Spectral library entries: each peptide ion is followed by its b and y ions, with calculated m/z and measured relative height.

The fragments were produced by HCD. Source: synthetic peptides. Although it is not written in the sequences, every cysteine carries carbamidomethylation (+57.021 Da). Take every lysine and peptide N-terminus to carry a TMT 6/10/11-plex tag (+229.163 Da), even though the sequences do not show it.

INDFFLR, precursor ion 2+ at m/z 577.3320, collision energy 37
175.119 : 0.67 y1 / 288.203 : 0.05 y2 / 343.254 : 0.13 b1 / 435.271 : 0.04 y3 / 457.297 : 0.08 b2 / 572.324 : 1.00 b3 /
582.340 : 0.73 y4 / 697.367 : 0.05 y5 / 719.393 : 0.50 b4 / 811.410 : 0.19 y6 / 866.461 : 0.49 b5 / 979.545 : 0.17 b6

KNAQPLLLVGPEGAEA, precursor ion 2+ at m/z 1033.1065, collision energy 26
573.251 : 0.43 y6 / 587.428 : 0.03 b1 / 630.273 : 1.00 y7 / 668.939 : 0.63 b8(2+) / 701.471 : 0.04 b2 / 718.474 : 0.77 b9(2+) /
729.341 : 0.25 y8 / 746.984 : 0.40 b10(2+) / 772.508 : 0.05 b3 / 842.425 : 0.17 y9 / 860.032 : 0.28 b12(2+) / 888.543 : 0.17 b13(2+) /
900.567 : 0.40 b4 / 924.061 : 0.36 b14(2+) / 955.509 : 0.04 y10 / 988.583 : 0.36 b15(2+) / 1110.703 : 0.10 b6 / 1165.646 : 0.06 y12 /
1223.788 : 0.24 b7 / 1336.872 : 0.25 b8 / 1435.940 : 0.35 b9 / 1492.962 : 0.14 b10

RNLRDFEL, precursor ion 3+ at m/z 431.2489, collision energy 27
132.102 : 0.38 y1 / 193.639 : 0.10 b1(2+) / 250.661 : 0.08 b2(2+) / 261.145 : 0.02 y2 / 385.253 : 0.06 b4(2+) / 408.213 : 0.10 y3 /
442.767 : 1.00 b5(2+) / 516.301 : 0.08 b6(2+) / 580.822 : 0.33 b7(2+) / 792.425 : 0.04 y6

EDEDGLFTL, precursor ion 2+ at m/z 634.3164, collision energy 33
132.102 : 0.05 y1 / 233.150 : 0.40 y2 / 359.213 : 0.03 b1 / 474.240 : 0.06 b2 / 603.282 : 0.02 b3 / 718.309 : 0.13 b4 /
775.331 : 0.53 b5 / 888.415 : 1.00 b6 / 1035.483 : 0.27 b7

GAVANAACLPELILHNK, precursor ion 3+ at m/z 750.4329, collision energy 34
287.192 : 0.02 b1 / 314.192 : 0.42 y3(2+) / 358.229 : 0.07 b2 / 370.734 : 0.22 y4(2+) / 376.276 : 0.30 y1 / 457.297 : 0.15 b3 /
490.319 : 0.84 y2 / 528.334 : 0.15 b4 / 548.340 : 0.02 y7(2+) / 596.866 : 0.59 y8(2+) / 627.378 : 1.00 y3 / 642.377 : 0.33 b5 /
653.408 : 0.09 y9(2+) / 713.414 : 0.30 b6 / 733.424 : 0.05 y10(2+) / 740.462 : 0.73 y4 / 768.942 : 0.02 y11(2+) / 784.451 : 0.59 b7 /
804.461 : 0.01 y12(2+) / 880.490 : 0.04 b15(2+) / 897.001 : 0.02 y14(2+) / 937.511 : 0.02 b16(2+) / 944.482 : 0.60 b8 / 966.630 : 0.14 y6 /
1057.566 : 0.61 b9 / 1095.672 : 0.05 y7 / 1192.725 : 0.58 y8 / 1283.661 : 0.08 b11 / 1305.809 : 0.05 y9 / 1396.746 : 0.06 b12 /
1465.840 : 0.02 y10 / 1509.830 : 0.03 b13 / 1622.914 : 0.03 b14

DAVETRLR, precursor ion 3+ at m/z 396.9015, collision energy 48
175.119 : 0.51 y1 / 222.656 : 0.03 y3(2+) / 273.180 : 0.24 y4(2+) / 288.203 : 0.25 y2 / 337.701 : 0.01 y5(2+) / 345.197 : 1.00 b1 /
387.235 : 0.03 y6(2+) / 416.234 : 0.60 b2 / 422.754 : 0.06 y7(2+) / 515.303 : 0.10 b3 / 545.352 : 0.01 y4 / 644.345 : 0.03 b4 /
674.394 : 0.01 y5

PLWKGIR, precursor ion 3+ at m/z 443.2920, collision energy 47
175.119 : 1.00 y1 / 288.203 : 0.06 y2 / 327.223 : 0.05 b1 / 345.224 : 0.16 y3 / 351.745 : 0.03 y4(2+) / 440.307 : 0.39 b2 /
444.784 : 0.04 y5(2+) / 492.326 : 0.09 b4(2+) / 501.327 : 0.02 y6(2+) / 520.836 : 0.04 b5(2+) / 626.386 : 0.07 b3 / 702.482 : 0.02 y4 /
888.562 : 0.03 y5

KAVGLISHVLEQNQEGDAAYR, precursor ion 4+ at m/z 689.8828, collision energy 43
175.119 : 0.21 y1 / 294.218 : 0.03 b1(2+) / 329.736 : 0.04 b2(2+) / 338.182 : 0.05 y2 / 379.270 : 0.07 b3(2+) / 407.781 : 0.22 b4(2+) /
409.219 : 0.04 y3 / 422.276 : 0.12 b8(3+) / 455.299 : 0.04 b9(3+) / 464.323 : 0.64 b5(2+) / 480.257 : 0.38 y4 / 492.994 : 0.01 b10(3+) /
520.865 : 0.57 b6(2+) / 536.008 : 0.02 b11(3+) / 564.381 : 1.00 b7(2+) / 587.428 : 0.05 b1 / 595.283 : 0.03 y5 / 632.911 : 0.12 b8(2+) /
652.305 : 0.14 y6 / 658.465 : 0.02 b2 / 682.445 : 0.03 b9(2+) / 757.534 : 0.02 b3 / 781.348 : 0.07 y7 / 814.555 : 0.03 b4 /
909.406 : 0.03 y8 / 927.639 : 0.06 b5 / 1023.449 : 0.05 y9 / 1040.723 : 0.03 b6 / 1127.755 : 0.07 b7 / 1151.508 : 0.02 y10 /
1280.550 : 0.02 y11 / 1393.634 : 0.02 y12

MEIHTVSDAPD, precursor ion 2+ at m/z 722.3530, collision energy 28
231.098 : 0.96 y2 / 302.135 : 0.14 y3 / 421.226 : 0.28 b5(2+) / 470.760 : 0.13 b6(2+) / 490.253 : 0.08 b2 / 504.194 : 0.02 y5 /
514.276 : 0.12 b7(2+) / 571.789 : 1.00 b8(2+) / 603.337 : 0.11 b3 / 607.308 : 0.81 b9(2+) / 655.834 : 0.06 b10(2+) / 704.310 : 0.01 y7 /
740.396 : 0.10 b4 / 841.444 : 0.05 b5 / 940.512 : 0.05 b6 / 1027.544 : 0.01 b7 / 1142.571 : 0.09 b8 / 1213.608 : 0.13 b9

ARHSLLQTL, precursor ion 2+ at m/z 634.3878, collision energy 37
132.102 : 0.11 y1 / 233.150 : 0.16 y2 / 301.207 : 0.03 b1 / 341.203 : 0.13 b4(2+) / 361.208 : 0.03 y3 / 397.745 : 0.35 b5(2+) /
454.287 : 0.48 b6(2+) / 457.308 : 0.09 b2 / 518.317 : 1.00 b7(2+) / 568.841 : 0.17 b8(2+) / 594.367 : 0.03 b3 / 681.399 : 0.03 b4 /
794.483 : 0.09 b5 / 811.467 : 0.02 y7 / 907.568 : 0.12 b6 / 967.568 : 0.01 y8 / 1035.626 : 0.06 b7